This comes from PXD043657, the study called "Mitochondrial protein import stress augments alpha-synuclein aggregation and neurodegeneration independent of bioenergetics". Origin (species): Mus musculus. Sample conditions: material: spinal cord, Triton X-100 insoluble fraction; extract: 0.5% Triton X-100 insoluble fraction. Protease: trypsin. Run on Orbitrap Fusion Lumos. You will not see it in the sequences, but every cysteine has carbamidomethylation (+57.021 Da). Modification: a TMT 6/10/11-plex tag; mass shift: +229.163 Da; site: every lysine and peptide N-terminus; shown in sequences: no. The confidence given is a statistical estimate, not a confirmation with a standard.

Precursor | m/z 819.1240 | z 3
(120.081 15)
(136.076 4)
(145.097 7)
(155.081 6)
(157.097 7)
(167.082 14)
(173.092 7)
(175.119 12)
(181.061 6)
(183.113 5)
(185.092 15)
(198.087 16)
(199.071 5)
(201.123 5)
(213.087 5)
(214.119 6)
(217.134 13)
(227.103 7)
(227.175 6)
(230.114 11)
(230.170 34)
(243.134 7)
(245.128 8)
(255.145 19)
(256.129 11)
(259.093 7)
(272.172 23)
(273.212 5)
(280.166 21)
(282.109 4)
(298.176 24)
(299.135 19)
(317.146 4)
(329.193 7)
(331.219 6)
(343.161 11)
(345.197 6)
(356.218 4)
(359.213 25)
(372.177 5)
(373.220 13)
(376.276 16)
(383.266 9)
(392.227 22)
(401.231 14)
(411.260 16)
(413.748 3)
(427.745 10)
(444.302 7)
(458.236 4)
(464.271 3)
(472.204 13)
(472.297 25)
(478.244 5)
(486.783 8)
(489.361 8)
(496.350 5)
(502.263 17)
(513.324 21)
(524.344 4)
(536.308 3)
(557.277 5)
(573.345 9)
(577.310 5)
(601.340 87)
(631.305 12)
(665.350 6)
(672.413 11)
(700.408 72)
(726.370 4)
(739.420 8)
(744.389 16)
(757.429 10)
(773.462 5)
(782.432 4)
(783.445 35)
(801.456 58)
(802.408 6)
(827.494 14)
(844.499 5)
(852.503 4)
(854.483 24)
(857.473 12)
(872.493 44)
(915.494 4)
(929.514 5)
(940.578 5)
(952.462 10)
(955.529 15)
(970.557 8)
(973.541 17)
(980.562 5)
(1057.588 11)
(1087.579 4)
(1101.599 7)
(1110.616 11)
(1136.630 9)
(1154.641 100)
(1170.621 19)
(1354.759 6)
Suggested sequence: EIEVTATQSIPSLLLEETPR (confident, 99%)
Mods: only the fixed ones | Molecular formula: C105[13C]4H184N25[15N]O37 | Monoisotopic mass: 2454.3420 Da | Matched intensity: 72% | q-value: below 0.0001
Explained peaks: {"y(1)": 175.12, "y(2)": 272.17, "y(3)": 373.22, "y(4)": 502.26, "y(5)": 631.31, "y(6)": 744.39, "y(7)": 857.47, "y(8)": 970.56, "y(9)": 1057.59, "y(10)": 1154.64, "y(12)": 1354.76, "b(1)": 359.21, "b(2)": 472.30, "b(3)": 601.34, "b(4)": 700.41, "b(5)": 801.46, "b(6)": 872.49, "b(7)": 973.54, "b(8)": 1101.60, "y(2)-NH3": 255.15, "y(10)-H2O": 1136.63, "b(5)-H2O": 783.45, "b(6)-H2O": 854.48, "b(7)-H2O": 955.53, "b(9)-H2O": 1170.62, "a(1)": 331.22, "a(2)": 444.30, "a(3)": 573.35, "a(4)": 672.41, "a(5)": 773.46, "a(6)": 844.50, "int TA-CO": 145.10, "int TA-H2O": 155.08, "int PS-CO": 157.10, "int PS-H2O": 167.08, "int TA": 173.09, "int VT-H2O": 183.11, "int PS": 185.09, "int VT": 201.12, "int LL": 227.18, "int TQ": 230.11, "int IE": 243.13, "int EE": 259.09, "int SIP-H2O": 280.17, "int SIP": 298.18, "int TQS-H2O": 299.14, "int TQS": 317.15, "int LLE": 356.22, "int LEE": 372.18, "int IPSL": 411.26, "int PSLLL": 524.34, "intact tag": 230.17}